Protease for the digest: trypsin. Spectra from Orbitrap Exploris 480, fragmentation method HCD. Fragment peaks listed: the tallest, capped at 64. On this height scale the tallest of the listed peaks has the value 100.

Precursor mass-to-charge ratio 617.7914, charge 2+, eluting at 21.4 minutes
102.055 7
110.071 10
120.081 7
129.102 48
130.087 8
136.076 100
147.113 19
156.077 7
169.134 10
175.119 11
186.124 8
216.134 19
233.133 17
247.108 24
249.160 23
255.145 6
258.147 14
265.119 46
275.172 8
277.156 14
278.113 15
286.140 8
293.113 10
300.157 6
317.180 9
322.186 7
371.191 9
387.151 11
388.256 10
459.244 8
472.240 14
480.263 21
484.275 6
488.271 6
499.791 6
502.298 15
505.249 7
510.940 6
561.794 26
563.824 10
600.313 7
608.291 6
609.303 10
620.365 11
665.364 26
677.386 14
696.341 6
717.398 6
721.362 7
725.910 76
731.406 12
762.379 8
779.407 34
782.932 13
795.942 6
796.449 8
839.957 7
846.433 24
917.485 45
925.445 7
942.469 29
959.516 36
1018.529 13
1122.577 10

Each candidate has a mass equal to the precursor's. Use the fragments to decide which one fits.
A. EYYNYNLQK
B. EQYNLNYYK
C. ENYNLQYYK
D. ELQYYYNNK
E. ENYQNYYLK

It's A: EYYNYNLQK.

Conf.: almost certain
Peaks accounted for: 147.113 [y1], 275.172 [y2], 388.256 [y3], 502.298 [y4], 665.364 [y5], 779.407 [y6], 942.469 [y7], 293.113 [b2], 129.102 [y1-H2O], 130.087 [y1-NH3], 258.147 [y2-NH3], 762.379 [y6-NH3], 925.445 [y7-NH3], 102.055 [a1], 265.119 [a2], 136.076 [Imm-Y]
Further peaks fit a co-eluting peptide: SKTPVLDNFGR (2+, m/z 617.34): 175.119 [y1], 216.134 [b2], 317.180 [b3], 721.362 [y6], 917.485 [y8], 1018.529 [y9]